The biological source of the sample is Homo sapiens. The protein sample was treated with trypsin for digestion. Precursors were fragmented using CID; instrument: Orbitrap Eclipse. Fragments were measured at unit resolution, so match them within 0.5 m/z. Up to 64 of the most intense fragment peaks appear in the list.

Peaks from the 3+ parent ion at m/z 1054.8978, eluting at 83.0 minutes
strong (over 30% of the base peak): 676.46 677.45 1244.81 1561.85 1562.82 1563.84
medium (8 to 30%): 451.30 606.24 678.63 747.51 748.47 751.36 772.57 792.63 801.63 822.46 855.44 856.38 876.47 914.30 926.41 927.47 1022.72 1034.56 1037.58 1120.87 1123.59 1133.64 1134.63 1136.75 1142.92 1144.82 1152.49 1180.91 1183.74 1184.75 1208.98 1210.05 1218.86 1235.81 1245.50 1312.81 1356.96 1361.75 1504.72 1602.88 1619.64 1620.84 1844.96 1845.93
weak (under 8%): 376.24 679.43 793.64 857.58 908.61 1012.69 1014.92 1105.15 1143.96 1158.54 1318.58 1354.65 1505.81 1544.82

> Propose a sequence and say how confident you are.
[+304.2071]-AEVM[+15.9949]APDVEVSLPSVEVDVEAPGAK[+304.2071] - very high

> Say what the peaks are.
y1 = 451.30 | y4 = 676.46 | y5 = 747.51 | y6 = 876.47 | y12 = 1504.72 | y13^2+ = 801.63 | b1 = 376.24 | b4 = 751.36 | b5 = 822.46 | b7 = 1034.56 | b8 = 1133.64 | b10 = 1361.75 | b12 = 1561.85 | b15 = 1844.96 | b20^2+ = 1208.98 | b24^2+ = 1356.96 | y13-18^2+ = 792.63 | b12-18^2+ = 772.57 | y4 isotope = 677.45 | y12 isotope = 1505.81 | b12 isotope = 1562.82 | b15 isotope = 1845.93

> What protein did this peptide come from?
Protein AHNAK2 (AHNAK2, Q8IVF2), residues 1775 to 1799.

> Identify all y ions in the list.
y1, y4, y5, y6, y12 and y13.

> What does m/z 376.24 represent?
The ion observed at m/z 376.24 is b1. It represents the first residue (A), charge 1+.